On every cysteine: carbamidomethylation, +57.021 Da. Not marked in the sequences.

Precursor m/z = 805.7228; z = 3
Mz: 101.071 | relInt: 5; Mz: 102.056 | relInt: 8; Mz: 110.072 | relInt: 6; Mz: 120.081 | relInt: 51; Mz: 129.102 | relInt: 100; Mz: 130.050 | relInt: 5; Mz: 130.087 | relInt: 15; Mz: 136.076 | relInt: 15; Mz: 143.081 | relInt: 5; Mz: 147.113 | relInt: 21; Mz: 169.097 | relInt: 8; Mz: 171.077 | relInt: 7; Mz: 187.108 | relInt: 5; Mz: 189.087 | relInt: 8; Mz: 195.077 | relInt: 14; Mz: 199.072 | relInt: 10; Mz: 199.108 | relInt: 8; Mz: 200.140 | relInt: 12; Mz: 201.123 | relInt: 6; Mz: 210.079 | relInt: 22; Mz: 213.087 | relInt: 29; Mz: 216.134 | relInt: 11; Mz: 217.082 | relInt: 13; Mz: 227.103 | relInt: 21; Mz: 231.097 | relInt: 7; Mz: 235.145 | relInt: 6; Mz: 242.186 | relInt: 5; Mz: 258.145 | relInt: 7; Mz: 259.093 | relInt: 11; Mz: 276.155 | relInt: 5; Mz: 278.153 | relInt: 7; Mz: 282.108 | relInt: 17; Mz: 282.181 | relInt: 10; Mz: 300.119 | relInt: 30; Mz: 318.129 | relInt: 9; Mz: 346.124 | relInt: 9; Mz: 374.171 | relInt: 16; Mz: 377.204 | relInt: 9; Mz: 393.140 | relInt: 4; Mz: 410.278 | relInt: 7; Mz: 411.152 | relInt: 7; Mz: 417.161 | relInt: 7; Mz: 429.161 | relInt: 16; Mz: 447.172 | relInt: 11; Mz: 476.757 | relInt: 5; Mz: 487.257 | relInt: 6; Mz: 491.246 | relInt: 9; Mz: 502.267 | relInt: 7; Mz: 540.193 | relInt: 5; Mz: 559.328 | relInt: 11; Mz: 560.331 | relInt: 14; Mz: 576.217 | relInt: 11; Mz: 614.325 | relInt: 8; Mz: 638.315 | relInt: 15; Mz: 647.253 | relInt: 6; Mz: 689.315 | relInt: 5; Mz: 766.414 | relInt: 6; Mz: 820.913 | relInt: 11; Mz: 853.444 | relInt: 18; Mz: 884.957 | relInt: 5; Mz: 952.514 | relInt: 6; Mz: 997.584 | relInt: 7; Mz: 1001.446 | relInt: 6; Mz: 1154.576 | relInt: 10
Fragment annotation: a1 102.056, immonium F 120.081, y1-18 129.102, b1 130.050, y1-17 130.087, y1 147.113, internal-VS-18 169.097, internal-TS-18 171.077, internal-VS 187.108, internal-TS 189.087, internal-SE-18 199.072, internal-PE-28 199.108, internal-AK 200.140, internal-LS 201.123, b2-18 213.087, internal-SK 216.134, internal-SE 217.082, internal-PE 227.103, b2 231.097, y2-18 258.145, internal-EE 259.093, y2 276.155, b3-18 300.119, b3 318.129, internal-SEE 346.124, internal-PEF 374.171, y3 377.204, internal-SEEA 417.161, b4-18 429.161, b4 447.172, y8^2 476.757, internal-PEFL 487.257, y4 491.246, internal-KPEF 502.267, b5 576.217, y5 638.315, b6 647.253, internal-PEFLSD 689.315, y6 766.414, y14^2 820.913, y7 853.444, y15^2 884.957, y8 952.514, b9 1001.446, y10 1154.576
Ranking: {"[Acetyl]-STSEEAKPEFLSDVSKFNTEK": "99%"}
PTMs: acetylation on the N-terminus; From protein: Thymosin beta (BOX15_Mlig016979g1, A0A267DFY6); Organism: Macrostomum lignano; Precursor neutral mass: 2414.147 Da

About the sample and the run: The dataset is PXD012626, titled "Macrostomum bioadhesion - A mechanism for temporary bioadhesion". The origin of the sample is Macrostomum lignano. Protease: trypsin. Peptides were fragmented with HCD and the spectra were recorded on Q Exactive.